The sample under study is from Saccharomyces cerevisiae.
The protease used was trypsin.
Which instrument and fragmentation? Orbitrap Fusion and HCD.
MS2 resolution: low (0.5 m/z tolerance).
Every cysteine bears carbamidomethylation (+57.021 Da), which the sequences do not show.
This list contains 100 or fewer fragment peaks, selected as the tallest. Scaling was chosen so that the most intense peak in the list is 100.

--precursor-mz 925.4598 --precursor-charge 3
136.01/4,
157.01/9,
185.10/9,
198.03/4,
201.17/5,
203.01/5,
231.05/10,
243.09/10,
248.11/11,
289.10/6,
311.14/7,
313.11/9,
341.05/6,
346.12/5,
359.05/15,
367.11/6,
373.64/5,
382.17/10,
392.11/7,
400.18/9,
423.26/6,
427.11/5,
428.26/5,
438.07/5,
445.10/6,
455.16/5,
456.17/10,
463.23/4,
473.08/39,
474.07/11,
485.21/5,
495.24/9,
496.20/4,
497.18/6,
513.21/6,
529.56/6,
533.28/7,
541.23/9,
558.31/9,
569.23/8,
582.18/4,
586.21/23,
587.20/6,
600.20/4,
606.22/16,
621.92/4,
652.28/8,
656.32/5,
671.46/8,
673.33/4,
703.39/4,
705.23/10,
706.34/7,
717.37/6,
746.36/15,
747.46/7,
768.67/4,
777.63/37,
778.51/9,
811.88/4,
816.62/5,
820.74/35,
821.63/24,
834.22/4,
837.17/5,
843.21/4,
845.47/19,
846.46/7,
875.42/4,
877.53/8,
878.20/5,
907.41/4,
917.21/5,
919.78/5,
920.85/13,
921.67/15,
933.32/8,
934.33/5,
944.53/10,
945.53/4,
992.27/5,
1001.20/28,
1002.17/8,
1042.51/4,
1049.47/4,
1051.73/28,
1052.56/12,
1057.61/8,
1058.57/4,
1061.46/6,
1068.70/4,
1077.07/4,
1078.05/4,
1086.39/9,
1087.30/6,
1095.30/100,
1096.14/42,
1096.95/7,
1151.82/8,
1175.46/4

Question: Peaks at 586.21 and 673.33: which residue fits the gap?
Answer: Here the gap is 87.12, a match for serine (S) with its residue mass of 87.03.

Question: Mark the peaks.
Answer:
- y2 +TK, 248.11
- y5 +PST, 533.28
- y7 +GR, 746.36
- y8 +V, 845.47
- y9 +V, 944.53
- y10 +L, 1057.61
- y15(2+), 777.63
- y16(2+) +S, 820.74
- y17(2+) +L, 877.53
- y18(2+) +S, 920.85
- y19(2+) +C, 1001.20
- y20(2+) +T, 1051.73
- y21(2+) +S, 1095.30
- b2 +DD, 231.05
- b3 +Q, 359.05
- b4 +N, 473.08
- b5 +I, 586.21
- b6 +S, 673.33
- b3-H2O, 341.05
- b4-H2O, 455.16
- b4-NH3, 456.17
- b5-NH3, 569.23
- a2, 203.01
- b4 M+1, 474.07
- b5 M+1, 587.20
- y7 M+1, 747.46
- y8 M+1, 846.46
- y9 M+1, 945.53
- y10 M+1, 1058.57

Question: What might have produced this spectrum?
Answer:
- DDQNISTCSLSPDGQVLVVGRPSTTK - very high

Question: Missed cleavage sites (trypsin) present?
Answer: The peptide contains none.

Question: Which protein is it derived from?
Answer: U3 small nucleolar RNA-associated protein 4 (UTP4, Q06679), residues 424 to 449.

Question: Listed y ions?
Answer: y2, y5, y7, y8, y9, y10, y15, y16, y17, y18, y19, y20 and y21.

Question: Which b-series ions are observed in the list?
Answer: b2, b3, b4, b5 and b6.